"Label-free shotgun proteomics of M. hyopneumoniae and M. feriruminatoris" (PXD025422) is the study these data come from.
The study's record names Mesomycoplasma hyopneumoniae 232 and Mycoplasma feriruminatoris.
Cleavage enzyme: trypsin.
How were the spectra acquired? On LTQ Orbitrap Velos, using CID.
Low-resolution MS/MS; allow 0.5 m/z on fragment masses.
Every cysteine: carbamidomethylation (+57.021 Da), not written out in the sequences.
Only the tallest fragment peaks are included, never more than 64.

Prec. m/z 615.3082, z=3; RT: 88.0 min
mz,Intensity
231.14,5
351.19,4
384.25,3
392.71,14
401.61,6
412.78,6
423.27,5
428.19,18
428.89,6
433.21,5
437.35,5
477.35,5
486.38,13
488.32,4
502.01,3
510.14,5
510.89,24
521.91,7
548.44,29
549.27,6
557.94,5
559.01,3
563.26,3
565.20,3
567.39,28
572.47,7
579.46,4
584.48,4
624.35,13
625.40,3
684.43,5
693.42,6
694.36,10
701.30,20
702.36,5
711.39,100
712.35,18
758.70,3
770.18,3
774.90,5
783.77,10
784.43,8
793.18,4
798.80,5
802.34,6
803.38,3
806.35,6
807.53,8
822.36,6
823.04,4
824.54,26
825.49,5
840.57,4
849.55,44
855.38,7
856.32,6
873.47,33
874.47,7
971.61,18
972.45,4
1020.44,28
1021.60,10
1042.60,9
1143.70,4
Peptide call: TEEQNVTAFLSNSYIK
ID confidence: 99%
Mods: none; Error: +1.5 ppm; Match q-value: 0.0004; From protein: Membrane protein P80 (mhp363, Q600U1); Residues: 279-294; Taxon: Mesomycoplasma hyopneumoniae
Peak annotations: {"231.14": "b2+", "412.78": "y7++", "423.27": "y3+", "428.19": "b8-H2O++", "437.35": "b8++", "486.38": "y8++", "488.32": "b4+", "510.89": "b9++", "521.91": "y9++", "567.39": "b10++", "572.47": "y10++", "624.35": "y5+", "625.40": "y5+ isotope", "693.42": "y6-H2O+", "694.36": "y6-NH3+", "701.30": "b6+", "711.39": "y6+", "712.35": "y6+ isotope", "802.34": "b7+", "803.38": "b7+ isotope", "824.54": "y7+", "825.49": "y7+ isotope", "849.55": "b15++", "855.38": "b8-H2O+", "873.47": "b8+", "874.47": "b8+ isotope", "971.61": "y8+", "972.45": "y8+ isotope", "1020.44": "b9+", "1021.60": "b9+ isotope", "1042.60": "y9+", "1143.70": "y10+"}